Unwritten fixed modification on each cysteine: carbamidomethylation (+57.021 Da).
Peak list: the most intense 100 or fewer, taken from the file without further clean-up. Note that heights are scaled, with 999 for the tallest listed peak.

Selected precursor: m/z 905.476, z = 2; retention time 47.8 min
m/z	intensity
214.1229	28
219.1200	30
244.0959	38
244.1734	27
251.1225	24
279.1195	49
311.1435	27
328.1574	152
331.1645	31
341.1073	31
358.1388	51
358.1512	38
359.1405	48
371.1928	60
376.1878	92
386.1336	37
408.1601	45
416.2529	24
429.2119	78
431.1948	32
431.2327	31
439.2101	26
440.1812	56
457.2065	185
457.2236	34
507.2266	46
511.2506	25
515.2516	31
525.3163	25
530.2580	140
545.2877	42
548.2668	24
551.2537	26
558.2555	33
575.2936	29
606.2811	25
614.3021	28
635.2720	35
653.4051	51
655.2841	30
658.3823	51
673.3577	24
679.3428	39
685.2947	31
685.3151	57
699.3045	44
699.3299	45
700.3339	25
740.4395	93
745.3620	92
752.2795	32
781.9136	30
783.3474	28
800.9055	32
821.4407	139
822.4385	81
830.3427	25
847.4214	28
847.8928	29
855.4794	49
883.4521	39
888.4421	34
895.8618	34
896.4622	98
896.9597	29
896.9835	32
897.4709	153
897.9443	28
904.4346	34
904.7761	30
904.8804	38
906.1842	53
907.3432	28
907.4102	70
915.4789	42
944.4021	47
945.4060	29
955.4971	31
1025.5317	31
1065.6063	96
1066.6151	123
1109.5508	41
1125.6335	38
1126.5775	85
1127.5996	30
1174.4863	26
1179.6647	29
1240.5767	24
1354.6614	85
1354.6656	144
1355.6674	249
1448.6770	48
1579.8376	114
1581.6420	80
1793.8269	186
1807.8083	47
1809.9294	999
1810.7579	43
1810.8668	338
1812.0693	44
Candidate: VMLGETNPIDSKPGT[Dehydrated]IR, 35%
Precursor neutral mass: 1808.937 Da
Matched peaks: 525.3163 is y_5; 653.4051 is y_6; 740.4395 is y_7; 855.4794 is y_8; 1065.6063 is y_10; 1179.6647 is y_11; 1579.8376 is y_15; 530.2580 is b_5; 745.3620 is b_7; 955.4971 is b_9; 781.9136 is y_15-17(2+); 847.4214 is y_16-17(2+); 896.4622 is precursor-18(2+); 896.9835 is precursor-17(2+); 896.9597 is precursor-18(2+) M+1; 1066.6151 is y_10 M+1

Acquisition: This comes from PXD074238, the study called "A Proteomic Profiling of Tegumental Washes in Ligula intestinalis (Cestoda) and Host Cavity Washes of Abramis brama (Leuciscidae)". The sample: extract: PBS wash with protease inhibitors. Cleaved with trypsin. The mass spectrometer used for acquisition was timsTOF Pro.